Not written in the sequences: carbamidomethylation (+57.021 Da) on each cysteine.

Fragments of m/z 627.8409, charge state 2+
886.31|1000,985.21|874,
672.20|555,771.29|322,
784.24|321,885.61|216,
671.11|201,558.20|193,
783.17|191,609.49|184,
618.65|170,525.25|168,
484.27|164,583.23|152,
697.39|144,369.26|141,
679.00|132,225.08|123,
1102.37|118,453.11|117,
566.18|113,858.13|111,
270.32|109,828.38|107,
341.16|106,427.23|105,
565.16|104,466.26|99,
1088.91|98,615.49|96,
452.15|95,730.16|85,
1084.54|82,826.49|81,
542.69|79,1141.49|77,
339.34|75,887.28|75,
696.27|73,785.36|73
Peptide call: LGVVDVFQEDK[+6.0201]
Probability correct: 99%
Mods: a heavy SILAC label on K11 | Formula: C50[13C]6H89N13O19 | Theoretical neutral mass: 1253.6599 Da | Precursor mass error: +5.9 ppm | Matched intensity: 63% | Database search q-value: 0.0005 | Species: Mus musculus | Order not shown by the fragments: E9-D10
Labelled peaks: b3 at 270.32; a4 at 341.16; b4 at 369.26; b5-H2O at 466.26; b5 at 484.27; y4 at 525.25; y9^2 at 542.69; b6-H2O at 565.16; b6 at 583.23; parent-H2O^2 at 618.65; y5 at 672.20; b7 at 730.16; y6 at 771.29; b8 at 858.13; y7 at 886.31; y7 iso1 at 887.28; y8 at 985.21; y9 at 1084.54; b10 at 1102.37; y10 at 1141.49

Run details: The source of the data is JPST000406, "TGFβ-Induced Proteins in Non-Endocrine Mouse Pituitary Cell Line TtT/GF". Derived from Mus musculus. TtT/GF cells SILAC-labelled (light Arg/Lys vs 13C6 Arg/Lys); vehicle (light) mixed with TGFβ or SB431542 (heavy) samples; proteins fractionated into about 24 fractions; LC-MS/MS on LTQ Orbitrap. Proteolytic enzyme: trypsin. Run on LTQ Orbitrap. Low-resolution MS/MS; allow 0.5 m/z on fragment masses.